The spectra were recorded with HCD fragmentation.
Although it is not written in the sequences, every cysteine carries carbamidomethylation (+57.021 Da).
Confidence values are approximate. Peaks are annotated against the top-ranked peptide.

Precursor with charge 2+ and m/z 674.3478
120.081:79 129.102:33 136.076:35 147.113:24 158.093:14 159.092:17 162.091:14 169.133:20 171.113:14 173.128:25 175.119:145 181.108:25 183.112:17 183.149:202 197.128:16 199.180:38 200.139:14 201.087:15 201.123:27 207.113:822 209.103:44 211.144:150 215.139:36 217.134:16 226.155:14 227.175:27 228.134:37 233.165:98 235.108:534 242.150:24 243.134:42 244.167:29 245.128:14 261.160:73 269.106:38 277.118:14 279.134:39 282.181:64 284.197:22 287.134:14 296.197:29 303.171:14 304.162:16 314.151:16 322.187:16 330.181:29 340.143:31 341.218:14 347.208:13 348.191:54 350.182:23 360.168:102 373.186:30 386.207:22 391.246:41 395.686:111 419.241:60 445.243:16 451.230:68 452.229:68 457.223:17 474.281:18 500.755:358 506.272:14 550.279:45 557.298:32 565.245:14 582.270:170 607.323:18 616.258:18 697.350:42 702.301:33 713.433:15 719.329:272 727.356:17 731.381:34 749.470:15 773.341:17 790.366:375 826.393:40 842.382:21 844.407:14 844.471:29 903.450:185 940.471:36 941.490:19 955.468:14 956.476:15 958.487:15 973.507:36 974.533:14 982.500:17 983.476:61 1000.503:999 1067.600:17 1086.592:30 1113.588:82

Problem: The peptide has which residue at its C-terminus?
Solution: Arginine (R)

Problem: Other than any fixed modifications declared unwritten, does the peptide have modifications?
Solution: None.

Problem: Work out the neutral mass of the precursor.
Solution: 1346.681 Da = 2 × (m/z − 1.00728).

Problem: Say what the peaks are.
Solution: 1000.503 y8, 207.113 a2, 235.108 b2, 790.366 y6, 500.755 y8²⁺, 719.329 y5, 183.149 int(LP-CO), 903.450 y7, 582.270 y4, 211.144 int(LP), 175.119 y1, 395.686 y6²⁺, 360.168 y5²⁺, 233.165 int(FL-CO), 1113.588 y9, 120.081 immonium F, 261.160 int(FL), 452.229 y7²⁺, 451.230 y3, 282.181 int(PLA), 983.476 y8-NH3, 419.241 int(PLAH), 348.191 b3, 550.279 int(PLAHM), 209.103 int(AH), 697.350 int(PLAHMF), 269.106 int(HM), 702.301 y5-NH3, 557.298 y9²⁺, 340.143 int(AHM), 330.181 b3-H2O, 181.108 int(AH-CO), 982.500 y8-H2O, 773.341 y6-NH3, 445.243 b4, 304.162 y2, 322.187 int(LAH), 158.093 y1-NH3, 277.118 int(FE), 287.134 y2-NH3, 565.245 y4-NH3

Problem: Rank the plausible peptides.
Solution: SFLPLAHMFER (confidence 99%)

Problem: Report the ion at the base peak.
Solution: What appears at m/z 1000.503 is y8, namely the last 8 residues (PLAHMFER), charge 1+.

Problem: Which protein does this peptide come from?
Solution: Long-chain-fatty-acid--CoA ligase 1 (ACSL1, P33121), residues 318 to 328 (shared; other genes: 1).

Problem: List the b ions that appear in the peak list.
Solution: b2, b3 and b4.

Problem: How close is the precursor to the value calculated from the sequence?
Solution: A theoretical m/z of 674.3475 puts the error at +0.4 ppm.